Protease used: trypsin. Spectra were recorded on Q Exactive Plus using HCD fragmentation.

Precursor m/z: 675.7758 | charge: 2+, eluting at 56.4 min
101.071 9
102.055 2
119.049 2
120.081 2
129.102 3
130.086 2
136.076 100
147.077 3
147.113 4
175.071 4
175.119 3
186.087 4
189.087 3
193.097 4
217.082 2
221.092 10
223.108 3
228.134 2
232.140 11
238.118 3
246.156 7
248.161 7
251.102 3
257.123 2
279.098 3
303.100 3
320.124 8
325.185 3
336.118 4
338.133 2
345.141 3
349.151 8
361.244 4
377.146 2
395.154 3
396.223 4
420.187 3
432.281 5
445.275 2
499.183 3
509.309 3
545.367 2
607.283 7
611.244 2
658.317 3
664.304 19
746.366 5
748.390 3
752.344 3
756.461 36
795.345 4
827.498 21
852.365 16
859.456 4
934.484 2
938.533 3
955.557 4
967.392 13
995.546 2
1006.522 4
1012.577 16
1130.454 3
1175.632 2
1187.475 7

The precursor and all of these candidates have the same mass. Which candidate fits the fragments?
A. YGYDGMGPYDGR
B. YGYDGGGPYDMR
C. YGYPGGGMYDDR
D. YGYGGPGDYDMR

Option: A; peptide: YGYDGMGPYDGR. b and y ion matches: 11 for A, 8 for B, 5 for C and 5 for D.

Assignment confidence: firm, 99%
Assigned peaks: imm Y (136.076), y1+ (175.119), a2+ (193.097), b2+ (221.092), y2+ (232.140), YD-CO internal (251.102), YD internal (279.098), GYD internal (336.118), b4+ (499.183), y5+ (607.283), y6+ (664.304), y7+ (795.345), y8+ (852.365), y9+ (967.392), y10+ (1130.454), y11+ (1187.475)
Apparently also in the isolation window: SSYGQAPNLALTK/2 at m/z 675.36, with y1+ (147.113), b2+ (175.071), y2+ (248.161), b3+ (338.133), y3+ (361.244), b4+ (395.154), y4+ (432.281), y5+ (545.367), y7+ (756.461), y8+ (827.498), y9+ (955.557), y10+ (1012.577)